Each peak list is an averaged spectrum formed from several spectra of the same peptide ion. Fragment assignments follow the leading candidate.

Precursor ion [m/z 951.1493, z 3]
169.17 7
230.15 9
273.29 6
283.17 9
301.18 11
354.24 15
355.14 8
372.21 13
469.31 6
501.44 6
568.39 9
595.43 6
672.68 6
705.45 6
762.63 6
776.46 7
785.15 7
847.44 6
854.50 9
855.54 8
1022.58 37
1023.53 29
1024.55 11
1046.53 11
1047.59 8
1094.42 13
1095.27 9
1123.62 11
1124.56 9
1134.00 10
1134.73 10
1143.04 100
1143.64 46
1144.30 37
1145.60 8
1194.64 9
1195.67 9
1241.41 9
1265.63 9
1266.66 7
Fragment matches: y7 854.50 | y9 +PA 1022.58 | y10 +T 1123.62 | y11 +A 1194.64 | y12 +A 1265.63 | y23^2 1094.42 | y24^2 +P 1143.04 | b3 +TAG 230.15 | b4 +A 301.18 | b5 +A 372.21 | b6 +P 469.31 | b7 +V 568.39 | b9 +PP 762.63 | b16^2 672.68 | b4-18 283.17 | b5-18 354.24 | b19-18^2 785.15 | a4 273.29 | y9+i 1023.53 | y10+i 1124.56 | y12+i 1266.66
Top hit: TAGAAPVPPPEAAAAAATAAATPAPTSEQHR (90%)
PTMs: none | Formula: C122H195N37O42

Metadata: The sample comes from Zea mays. Fragmentation by HCD. MS2 resolution: low (0.5 m/z tolerance).